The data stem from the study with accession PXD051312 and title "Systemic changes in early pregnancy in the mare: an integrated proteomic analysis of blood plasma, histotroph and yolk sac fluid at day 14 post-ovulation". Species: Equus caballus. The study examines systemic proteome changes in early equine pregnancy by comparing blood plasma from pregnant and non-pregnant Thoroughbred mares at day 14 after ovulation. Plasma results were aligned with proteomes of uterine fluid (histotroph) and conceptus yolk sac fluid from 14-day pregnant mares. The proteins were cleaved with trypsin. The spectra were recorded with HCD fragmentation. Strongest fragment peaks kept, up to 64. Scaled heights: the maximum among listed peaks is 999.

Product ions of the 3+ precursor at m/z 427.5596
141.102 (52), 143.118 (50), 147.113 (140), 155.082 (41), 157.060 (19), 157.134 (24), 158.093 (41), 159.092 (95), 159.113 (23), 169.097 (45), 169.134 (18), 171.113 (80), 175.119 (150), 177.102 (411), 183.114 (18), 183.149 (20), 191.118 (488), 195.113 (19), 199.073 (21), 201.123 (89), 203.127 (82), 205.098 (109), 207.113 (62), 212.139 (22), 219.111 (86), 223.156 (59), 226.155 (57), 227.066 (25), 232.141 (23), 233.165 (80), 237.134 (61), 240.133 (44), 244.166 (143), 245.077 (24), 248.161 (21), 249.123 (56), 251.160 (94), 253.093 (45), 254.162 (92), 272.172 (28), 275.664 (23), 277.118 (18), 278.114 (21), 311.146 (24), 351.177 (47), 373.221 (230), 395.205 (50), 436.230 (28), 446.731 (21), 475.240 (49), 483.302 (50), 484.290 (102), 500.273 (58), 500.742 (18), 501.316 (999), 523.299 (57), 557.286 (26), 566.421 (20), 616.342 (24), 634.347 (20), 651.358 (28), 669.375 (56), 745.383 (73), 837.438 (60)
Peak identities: 147.113 y1+ +K, 248.161 y2+ +T, 501.316 y4+ +PR, 251.160 y4++, 616.342 y5+ +D, 745.383 y6+ +E, 446.731 y7++ +F, 475.240 y8++ +G, 219.111 b2+ +AF, 483.302 y4-H2O+, 484.290 y4-NH3+, 191.118 a2+, 143.118 int(LG-CO), 171.113 int(LG), 177.102 int(GF-CO), 205.098 int(GF), 227.066 int(ED-H2O), 245.077 int(ED), 249.123 int(FE-CO), 254.162 int(PR), 277.118 int(FE)
First choice: AFLGFEDPRTK [secure]
Molecular formula: C59H89N15O17; Theoretical neutral mass: 1279.6561 Da; Bond coverage: 8 of 10; Source protein: Plectin (PLEC, A0A9L0RSR0); Species: Equus caballus; Neutral mass: 1279.657 Da